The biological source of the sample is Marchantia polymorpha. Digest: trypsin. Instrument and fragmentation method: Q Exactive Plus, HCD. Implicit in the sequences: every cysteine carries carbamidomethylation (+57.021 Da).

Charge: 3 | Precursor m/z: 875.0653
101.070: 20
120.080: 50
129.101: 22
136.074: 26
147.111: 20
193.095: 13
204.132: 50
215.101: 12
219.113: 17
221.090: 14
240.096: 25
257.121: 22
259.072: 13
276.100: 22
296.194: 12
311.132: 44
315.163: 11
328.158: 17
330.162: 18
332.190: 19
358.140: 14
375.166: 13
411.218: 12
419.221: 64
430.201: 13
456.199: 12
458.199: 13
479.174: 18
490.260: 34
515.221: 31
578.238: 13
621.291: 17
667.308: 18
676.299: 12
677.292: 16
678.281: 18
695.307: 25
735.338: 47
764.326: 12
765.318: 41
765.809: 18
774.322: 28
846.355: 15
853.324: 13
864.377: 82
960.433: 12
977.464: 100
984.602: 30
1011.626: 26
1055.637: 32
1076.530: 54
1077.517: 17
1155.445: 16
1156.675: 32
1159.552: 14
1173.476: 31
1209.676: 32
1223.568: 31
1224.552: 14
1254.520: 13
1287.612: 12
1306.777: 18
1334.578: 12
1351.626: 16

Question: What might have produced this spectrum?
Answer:
1. QQAFGYSFEDVQM[Oxidation]VIENMASQGK | high, 99%

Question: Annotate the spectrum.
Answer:
101.070: a1
120.080: imm. F
129.101: y1-H2O
136.074: imm. Y
147.111: y1
193.095: internal GY-CO
204.132: y2
215.101: internal DV
219.113: internal AF
221.090: internal GY
240.096: b2-NH3
257.121: b2
276.100: internal QM[Oxidation]
311.132: b3-NH3
315.163: y3-NH3
328.158: b3
332.190: y3
375.166: internal VQM[Oxidation]
419.221: y4
458.199: b4-NH3
479.174: internal SFED
490.260: y5
515.221: b5-NH3
621.291: y6
667.308: y12-H2O^2
677.292: b6-H2O
678.281: b6-NH3
695.307: b6
735.338: y7
764.326: b7-H2O
765.318: b7-NH3
864.377: y8
960.433: y9-NH3
977.464: y9
1076.530: y10
1173.476: b10
1223.568: y11
1254.520: b11-H2O
1351.626: y12

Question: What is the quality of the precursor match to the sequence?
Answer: The theoretical value, m/z 875.0650, yields a relative error of +0.4 ppm.

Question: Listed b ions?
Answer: b2, b3, b6 and b10.

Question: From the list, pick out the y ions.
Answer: y1, y2, y3, y4, y5, y6, y7, y8, y9, y10, y11 and y12.